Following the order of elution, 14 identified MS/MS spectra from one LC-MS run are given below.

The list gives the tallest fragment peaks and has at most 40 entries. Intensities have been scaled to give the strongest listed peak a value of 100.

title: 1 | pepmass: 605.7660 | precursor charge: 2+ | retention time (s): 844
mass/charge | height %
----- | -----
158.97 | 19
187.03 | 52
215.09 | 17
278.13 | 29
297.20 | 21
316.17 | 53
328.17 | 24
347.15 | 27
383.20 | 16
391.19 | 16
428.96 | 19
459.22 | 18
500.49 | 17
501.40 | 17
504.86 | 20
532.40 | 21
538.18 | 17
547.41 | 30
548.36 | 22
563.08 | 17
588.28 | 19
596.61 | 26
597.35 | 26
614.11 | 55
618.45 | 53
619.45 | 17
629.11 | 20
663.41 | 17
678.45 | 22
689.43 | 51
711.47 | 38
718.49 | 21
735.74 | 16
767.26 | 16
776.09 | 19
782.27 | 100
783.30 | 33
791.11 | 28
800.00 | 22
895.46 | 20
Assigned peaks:
711.47,y6
782.27,y7
895.46,y8
187.03,b2
316.17,b3
614.11,b6
158.97,a2
783.30,y7 isotope
Match: ADELANSEM[Oxidation]SK
Confidence in the match: very strong, 99%

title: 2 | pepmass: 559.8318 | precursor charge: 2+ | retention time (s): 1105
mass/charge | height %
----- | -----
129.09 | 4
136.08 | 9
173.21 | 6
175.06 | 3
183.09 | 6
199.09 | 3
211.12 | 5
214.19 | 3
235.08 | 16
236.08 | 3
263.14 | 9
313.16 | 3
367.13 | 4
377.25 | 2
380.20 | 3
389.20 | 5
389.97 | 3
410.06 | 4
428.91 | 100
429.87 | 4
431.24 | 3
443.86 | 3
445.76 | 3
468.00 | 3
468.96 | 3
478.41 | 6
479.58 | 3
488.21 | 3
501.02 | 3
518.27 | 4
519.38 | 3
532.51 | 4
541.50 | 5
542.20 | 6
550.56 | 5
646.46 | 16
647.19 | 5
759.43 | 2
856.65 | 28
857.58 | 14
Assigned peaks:
175.06,y1
389.20,y3
518.27,y4
646.46,y5
759.43,y6
380.20,y6²⁺
856.65,y7
428.91,y7²⁺
478.41,y8²⁺
263.14,b2
235.08,a2
857.58,y7 isotope
Match: YVPIKETIR
Confidence in the match: very strong, 99%

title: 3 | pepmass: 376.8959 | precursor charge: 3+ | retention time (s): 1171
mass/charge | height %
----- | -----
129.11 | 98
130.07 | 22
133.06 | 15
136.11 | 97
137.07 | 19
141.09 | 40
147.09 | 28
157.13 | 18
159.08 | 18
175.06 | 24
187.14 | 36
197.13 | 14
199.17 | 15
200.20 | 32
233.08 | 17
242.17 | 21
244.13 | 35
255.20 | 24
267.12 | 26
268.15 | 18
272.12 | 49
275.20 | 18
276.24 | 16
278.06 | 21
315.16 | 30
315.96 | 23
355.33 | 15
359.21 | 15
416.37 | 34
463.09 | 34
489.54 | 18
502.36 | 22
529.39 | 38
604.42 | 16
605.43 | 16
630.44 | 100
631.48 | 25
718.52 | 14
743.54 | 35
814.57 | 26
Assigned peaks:
147.09,y1
416.37,y3
529.39,y4
630.44,y5
743.54,y6
814.57,y7
187.14,b2
315.16,b3
129.11,y1-H2O
159.08,a2
631.48,y5 isotope
Match: ADQAITILRK
Confidence in the match: very strong, 99%

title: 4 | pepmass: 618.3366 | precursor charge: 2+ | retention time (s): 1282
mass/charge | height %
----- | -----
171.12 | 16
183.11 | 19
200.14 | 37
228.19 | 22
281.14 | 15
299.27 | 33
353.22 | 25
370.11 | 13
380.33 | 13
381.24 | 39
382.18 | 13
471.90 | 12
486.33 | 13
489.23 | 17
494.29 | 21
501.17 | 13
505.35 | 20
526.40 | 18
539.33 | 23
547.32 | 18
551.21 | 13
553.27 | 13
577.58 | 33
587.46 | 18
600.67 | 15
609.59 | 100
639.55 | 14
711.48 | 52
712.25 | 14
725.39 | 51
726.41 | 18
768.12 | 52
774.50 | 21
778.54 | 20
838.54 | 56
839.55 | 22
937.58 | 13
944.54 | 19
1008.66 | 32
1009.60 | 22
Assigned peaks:
381.24,y3
539.33,y5
725.39,y7
838.54,y8
937.58,y9
1008.66,y10
228.19,b2
299.27,b3
281.14,b3-H2O
380.33,b4-H2O
494.29,b5-NH3
200.14,a2
609.59,prec-H2O²⁺
382.18,y3 isotope
726.41,y7 isotope
839.55,y8 isotope
1009.60,y10 isotope
Match: QVAVISVSASM[Oxidation]K
Confidence in the match: very strong, 99%

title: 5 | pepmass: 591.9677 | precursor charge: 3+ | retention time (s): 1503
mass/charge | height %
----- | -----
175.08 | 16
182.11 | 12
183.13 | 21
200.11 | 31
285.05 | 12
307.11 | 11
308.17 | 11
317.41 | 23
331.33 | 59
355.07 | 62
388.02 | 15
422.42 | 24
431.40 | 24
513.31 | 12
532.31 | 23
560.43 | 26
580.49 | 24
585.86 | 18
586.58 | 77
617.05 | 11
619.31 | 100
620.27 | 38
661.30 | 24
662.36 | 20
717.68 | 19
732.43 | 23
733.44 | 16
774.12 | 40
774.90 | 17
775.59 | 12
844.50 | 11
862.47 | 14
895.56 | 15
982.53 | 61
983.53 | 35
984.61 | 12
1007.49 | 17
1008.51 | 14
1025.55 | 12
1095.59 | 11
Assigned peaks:
175.08,y1
532.31,y4
619.31,y5
732.43,y6
895.56,y7
982.53,y8
1095.59,y9
617.05,y10²⁺
717.68,y12²⁺
774.12,y13²⁺
661.30,b6-H2O
862.47,b8-NH3
431.40,b8-H2O²⁺
1025.55,b9-NH3
200.11,a2
620.27,y5 isotope
983.53,y8 isotope
Match: QVINSHISYISNQDR
Confidence in the match: very strong, 99%

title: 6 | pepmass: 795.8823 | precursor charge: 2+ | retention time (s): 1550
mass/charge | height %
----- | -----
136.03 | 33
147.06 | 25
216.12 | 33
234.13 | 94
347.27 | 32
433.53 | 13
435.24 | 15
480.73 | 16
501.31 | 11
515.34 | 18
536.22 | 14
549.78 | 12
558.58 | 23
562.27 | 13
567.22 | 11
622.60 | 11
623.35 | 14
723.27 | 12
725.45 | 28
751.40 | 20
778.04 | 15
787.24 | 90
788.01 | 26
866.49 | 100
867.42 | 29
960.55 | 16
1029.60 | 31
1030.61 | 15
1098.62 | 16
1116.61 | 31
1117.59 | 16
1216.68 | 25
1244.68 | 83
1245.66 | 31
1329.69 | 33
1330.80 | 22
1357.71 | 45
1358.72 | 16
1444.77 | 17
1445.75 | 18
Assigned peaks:
147.06,y1
234.13,y2
347.27,y3
562.27,y5
725.45,y6
435.24,b3
536.22,b4
623.35,b5
751.40,b6
866.49,b7
1029.60,b8
515.34,b8²⁺
1116.61,b9
1244.68,b10
1357.71,b11
1444.77,b12
1098.62,b9-H2O
787.24,prec-H2O²⁺
136.03,immonium Y
867.42,b7 isotope
1030.61,b8 isotope
1117.59,b9 isotope
1245.66,b10 isotope
1358.72,b11 isotope
1445.75,b12 isotope
Match: RFMTSQDYSQLSK
Confidence in the match: very strong, 99%

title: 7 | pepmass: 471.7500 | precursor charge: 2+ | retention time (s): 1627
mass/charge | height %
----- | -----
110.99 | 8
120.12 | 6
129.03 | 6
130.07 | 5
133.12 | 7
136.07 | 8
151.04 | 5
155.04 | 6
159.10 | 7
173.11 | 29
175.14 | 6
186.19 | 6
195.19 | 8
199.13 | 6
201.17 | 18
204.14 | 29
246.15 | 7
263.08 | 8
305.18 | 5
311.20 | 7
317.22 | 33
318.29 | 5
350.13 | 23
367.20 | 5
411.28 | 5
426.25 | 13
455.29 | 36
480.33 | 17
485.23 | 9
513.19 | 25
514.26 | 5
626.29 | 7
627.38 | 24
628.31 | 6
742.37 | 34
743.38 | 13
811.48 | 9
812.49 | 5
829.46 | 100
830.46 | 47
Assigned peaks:
204.14,y2
317.22,y3
480.33,y4
627.38,y5
742.37,y6
829.46,y7
201.17,b2
626.29,b5
129.03,y1-H2O
186.19,y2-H2O
811.48,y7-H2O
173.11,a2
120.12,immonium F
136.07,immonium Y
628.31,y5 isotope
743.38,y6 isotope
830.46,y7 isotope
Match: ISDFYIGK
Confidence in the match: very strong, 99%

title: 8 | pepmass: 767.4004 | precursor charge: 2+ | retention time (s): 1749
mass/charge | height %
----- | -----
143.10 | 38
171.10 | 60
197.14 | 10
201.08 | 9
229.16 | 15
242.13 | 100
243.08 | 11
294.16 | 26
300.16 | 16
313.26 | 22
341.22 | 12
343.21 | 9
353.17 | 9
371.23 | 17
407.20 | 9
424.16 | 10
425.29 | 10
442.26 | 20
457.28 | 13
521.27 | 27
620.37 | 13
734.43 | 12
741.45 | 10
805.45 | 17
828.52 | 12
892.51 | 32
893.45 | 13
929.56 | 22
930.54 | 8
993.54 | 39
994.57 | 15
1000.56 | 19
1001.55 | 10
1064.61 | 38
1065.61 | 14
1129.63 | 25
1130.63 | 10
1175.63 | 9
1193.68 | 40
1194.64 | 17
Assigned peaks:
294.16,y2
407.20,y3
521.27,y4
620.37,y5
734.43,y6
805.45,y7
892.51,y8
993.54,y9
1064.61,y10
1193.68,y11
171.10,b2
242.13,b3
341.22,b4
1175.63,y11-H2O
143.10,a2
313.26,a4
442.26,a5
893.45,y8 isotope
994.57,y9 isotope
1065.61,y10 isotope
1194.64,y11 isotope
Match: GLAVEATSANVNIM[Oxidation]K
Confidence in the match: very strong, 99%

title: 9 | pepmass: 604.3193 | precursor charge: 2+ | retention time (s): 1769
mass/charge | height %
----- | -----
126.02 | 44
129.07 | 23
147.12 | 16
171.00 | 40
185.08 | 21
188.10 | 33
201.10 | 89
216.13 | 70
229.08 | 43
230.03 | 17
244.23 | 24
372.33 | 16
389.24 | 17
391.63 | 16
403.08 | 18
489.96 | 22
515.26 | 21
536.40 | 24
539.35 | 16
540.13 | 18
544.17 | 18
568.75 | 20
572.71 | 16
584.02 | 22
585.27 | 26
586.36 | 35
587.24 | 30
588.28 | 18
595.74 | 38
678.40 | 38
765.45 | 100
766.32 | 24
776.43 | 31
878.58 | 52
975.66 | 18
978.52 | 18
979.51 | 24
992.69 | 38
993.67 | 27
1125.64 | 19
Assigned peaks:
147.12,y1
389.24,y3
536.40,y4
678.40,y6
765.45,y7
878.58,y8
992.69,y9
216.13,b2
129.07,y1-H2O
372.33,y3-NH3
975.66,y9-NH3
188.10,a2
595.74,prec-H2O²⁺
766.32,y7 isotope
993.67,y9 isotope
Match: NTNLSAAFIEK
Confidence in the match: very strong, 99%

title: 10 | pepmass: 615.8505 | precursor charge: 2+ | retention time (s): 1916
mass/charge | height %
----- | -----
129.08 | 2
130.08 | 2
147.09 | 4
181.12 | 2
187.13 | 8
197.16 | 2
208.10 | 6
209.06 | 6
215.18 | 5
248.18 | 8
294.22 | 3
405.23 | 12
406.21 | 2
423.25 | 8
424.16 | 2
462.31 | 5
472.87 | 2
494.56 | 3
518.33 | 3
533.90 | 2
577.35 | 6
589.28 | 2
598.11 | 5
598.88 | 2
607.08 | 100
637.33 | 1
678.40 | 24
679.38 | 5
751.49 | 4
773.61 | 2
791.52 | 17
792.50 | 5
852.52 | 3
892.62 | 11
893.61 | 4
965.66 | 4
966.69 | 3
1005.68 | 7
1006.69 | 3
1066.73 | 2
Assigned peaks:
147.09,y1
248.18,y2
462.31,y4
577.35,y5
678.40,y6
791.52,y7
892.62,y8
1005.68,y9
129.08,y1-H2O
208.10,b2-H2O
209.06,b2-NH3
423.25,b4-NH3
751.49,b7-H2O
852.52,b8-H2O
965.66,b9-H2O
1066.73,b10-H2O
607.08,prec-H2O²⁺
424.16,b4-NH3 isotope
679.38,y6 isotope
792.50,y7 isotope
893.61,y8 isotope
1006.69,y9 isotope
Match: QPLTLTDTLTK
Confidence in the match: very strong, 99%

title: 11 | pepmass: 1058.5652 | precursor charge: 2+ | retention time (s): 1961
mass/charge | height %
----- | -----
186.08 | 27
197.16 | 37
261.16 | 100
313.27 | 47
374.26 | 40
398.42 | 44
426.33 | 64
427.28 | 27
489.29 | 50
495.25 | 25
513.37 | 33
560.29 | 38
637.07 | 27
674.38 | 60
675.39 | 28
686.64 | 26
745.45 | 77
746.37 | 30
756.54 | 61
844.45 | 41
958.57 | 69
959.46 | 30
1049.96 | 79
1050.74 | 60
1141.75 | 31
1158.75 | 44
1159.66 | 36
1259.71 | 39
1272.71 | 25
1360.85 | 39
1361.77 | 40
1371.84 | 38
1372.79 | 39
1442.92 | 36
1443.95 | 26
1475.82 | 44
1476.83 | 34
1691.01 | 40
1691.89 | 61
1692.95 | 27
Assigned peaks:
261.16,y2
374.26,y3
489.29,y4
560.29,y5
674.38,y6
745.45,y7
844.45,y8
958.57,y9
1259.71,y12
1360.85,y13
1475.82,y14
1691.01,y16
313.27,b3
426.33,b4
513.37,b5
756.54,b7
1158.75,b11
1272.71,b12
637.07,b12²⁺
1371.84,b13
686.64,b13²⁺
1442.92,b14
495.25,b5-H2O
1049.96,prec-H2O²⁺
675.39,y6 isotope
746.37,y7 isotope
959.46,y9 isotope
1159.66,b11 isotope
1361.77,y13 isotope
1372.79,b13 isotope
1443.95,b14 isotope
1476.83,y14 isotope
Match: KALLSQDTSTINVANADINK
Confidence in the match: very strong, 99%

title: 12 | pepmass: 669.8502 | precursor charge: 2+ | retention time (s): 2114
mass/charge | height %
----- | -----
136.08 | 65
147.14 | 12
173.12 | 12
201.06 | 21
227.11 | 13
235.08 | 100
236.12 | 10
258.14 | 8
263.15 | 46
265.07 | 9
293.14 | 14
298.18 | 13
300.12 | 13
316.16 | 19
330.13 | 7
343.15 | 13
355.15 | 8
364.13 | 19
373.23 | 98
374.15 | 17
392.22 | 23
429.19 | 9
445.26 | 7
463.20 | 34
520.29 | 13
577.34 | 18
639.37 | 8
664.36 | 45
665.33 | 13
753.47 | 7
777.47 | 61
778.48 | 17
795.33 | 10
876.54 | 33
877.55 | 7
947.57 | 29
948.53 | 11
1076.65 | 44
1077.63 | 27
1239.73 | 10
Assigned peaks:
147.14,y1
373.23,y3
520.29,y4
577.34,y5
664.36,y6
777.47,y7
876.54,y8
947.57,y9
1076.65,y10
1239.73,y11
263.15,b2
392.22,b3
463.20,b4
258.14,y2-H2O
355.15,y3-H2O
445.26,b4-H2O
235.08,a2
364.13,a3
136.08,immonium Y
665.33,y6 isotope
778.48,y7 isotope
877.55,y8 isotope
1077.63,y10 isotope
Match: VYEAVISGFPEK
Confidence in the match: very strong, 99%

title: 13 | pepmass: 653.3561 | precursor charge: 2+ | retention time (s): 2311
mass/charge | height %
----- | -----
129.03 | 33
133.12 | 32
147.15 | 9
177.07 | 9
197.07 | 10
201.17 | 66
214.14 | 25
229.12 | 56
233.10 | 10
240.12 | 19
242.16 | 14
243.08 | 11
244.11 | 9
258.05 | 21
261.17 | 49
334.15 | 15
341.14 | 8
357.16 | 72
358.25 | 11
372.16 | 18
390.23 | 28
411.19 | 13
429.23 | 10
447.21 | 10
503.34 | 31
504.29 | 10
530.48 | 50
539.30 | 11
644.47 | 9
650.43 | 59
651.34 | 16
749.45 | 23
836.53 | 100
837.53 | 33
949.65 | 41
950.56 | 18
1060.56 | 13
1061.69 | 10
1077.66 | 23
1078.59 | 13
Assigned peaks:
147.15,y1
261.17,y2
390.23,y3
503.34,y4
650.43,y5
749.45,y6
836.53,y7
949.65,y8
1077.66,y9
229.12,b2
357.16,b3
372.16,y3-H2O
1060.56,y9-NH3
530.48,y9-H2O²⁺
201.17,a2
539.30,b5-H2O or y9²⁺
644.47,prec-H2O²⁺
358.25,b3 isotope
504.29,y4 isotope
651.34,y5 isotope
837.53,y7 isotope
950.56,y8 isotope
1061.69,y9-NH3 isotope
1078.59,y9 isotope
Match: VEQISVFLENK
Confidence in the match: very strong, 99%

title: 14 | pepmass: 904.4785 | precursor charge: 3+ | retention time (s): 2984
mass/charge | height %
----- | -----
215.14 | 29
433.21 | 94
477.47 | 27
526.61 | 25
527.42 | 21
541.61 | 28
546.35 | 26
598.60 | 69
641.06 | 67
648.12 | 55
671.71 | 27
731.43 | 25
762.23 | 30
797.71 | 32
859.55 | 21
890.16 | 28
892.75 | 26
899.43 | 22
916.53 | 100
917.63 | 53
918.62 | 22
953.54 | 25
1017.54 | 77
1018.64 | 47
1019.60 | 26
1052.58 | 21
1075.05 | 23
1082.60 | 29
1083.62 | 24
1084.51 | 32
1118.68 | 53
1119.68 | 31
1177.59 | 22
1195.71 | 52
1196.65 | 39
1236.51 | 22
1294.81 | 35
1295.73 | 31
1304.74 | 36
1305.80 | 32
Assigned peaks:
433.21,y4
546.35,y5
731.43,y7
859.55,y8
916.53,y9
1017.54,y10
1118.68,y11
1304.74,y13
1082.60,b10
1195.71,b11
598.60,b11²⁺
1294.81,b12
648.12,b12²⁺
762.23,b14²⁺
797.71,b15²⁺
899.43,y9-NH3
215.14,a2
1177.59,b11-H2O or y23-H2O²⁺
917.63,y9 isotope
1018.64,y10 isotope
1119.68,y11 isotope
1196.65,b11 isotope
1295.73,b12 isotope
1305.80,y13 isotope
Match: ELPGADRETLLVLDATTGQNAISQAK
Confidence in the match: strong, 90%

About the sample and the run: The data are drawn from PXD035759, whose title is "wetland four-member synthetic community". Sample details: organism: Ruminiclostridium cellulolyticum + Desulfovibrio vulgaris + Methanospirillum hungatei + Methanosaeta concilii; strain: H10 + Hildenborough + JF-1 + GP6; material: cells (quad-culture cell pellet); medium: modified VM medium with 10 g/L cellulose. Enzyme used for proteolysis: trypsin. Fragmentation by HCD; spectra measured on LTQ Orbitrap Elite. MS2 resolution: low (0.5 m/z tolerance).